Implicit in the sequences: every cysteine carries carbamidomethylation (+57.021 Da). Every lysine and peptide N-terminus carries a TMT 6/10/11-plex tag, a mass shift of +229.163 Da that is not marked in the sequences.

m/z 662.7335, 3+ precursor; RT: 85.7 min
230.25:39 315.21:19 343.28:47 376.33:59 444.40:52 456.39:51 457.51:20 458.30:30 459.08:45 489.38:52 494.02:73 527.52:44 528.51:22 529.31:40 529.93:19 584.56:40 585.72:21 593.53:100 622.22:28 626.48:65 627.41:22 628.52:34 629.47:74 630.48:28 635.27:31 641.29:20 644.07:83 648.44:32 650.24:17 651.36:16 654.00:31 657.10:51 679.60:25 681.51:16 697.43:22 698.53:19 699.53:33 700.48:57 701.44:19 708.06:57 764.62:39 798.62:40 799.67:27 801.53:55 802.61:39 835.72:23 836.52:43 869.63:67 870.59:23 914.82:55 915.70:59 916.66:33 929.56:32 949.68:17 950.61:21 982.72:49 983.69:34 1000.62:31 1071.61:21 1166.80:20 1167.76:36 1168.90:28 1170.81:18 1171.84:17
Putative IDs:
  KGTGIAAQTAGIAAAAR (very strong, 99%)
Mods: only the fixed ones | Elemental formula: C80[13C]8H154N24[15N]2O25 | Calculated mass: 1985.1788 Da | Share of listed intensity explained: 37% | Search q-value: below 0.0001 | Source protein: Small ribosomal subunit protein uS11m (MRPS11, P82912) | Position in protein: 122-138 | Protein's organism: Homo sapiens | Measured neutral mass: 1985.179 Da | Stretches of unproven order: K1-I5, A15-R17
Peak annotations:
629.47	y7
315.21	y7++
801.53	y9
929.56	y10
1000.62	y11
1071.61	y12
915.70	b5
458.30	b5++
494.02	b6++
644.07	b9++
679.60	b10++
708.06	b11++
764.62	b12++
835.72	b14++
626.48	b2-H2O
700.48	y8 or y16++
657.10	parent-H2O+++
627.41	b2-H2O 13C
630.48	y7 13C
916.66	b5 13C

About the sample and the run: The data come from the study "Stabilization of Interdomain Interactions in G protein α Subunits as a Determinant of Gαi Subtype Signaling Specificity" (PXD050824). Sample from Homo sapiens. Proteolysis: trypsin. Precursors were fragmented using CID; instrument: Orbitrap Fusion. The fragment scans are low resolution (about ±0.5 m/z).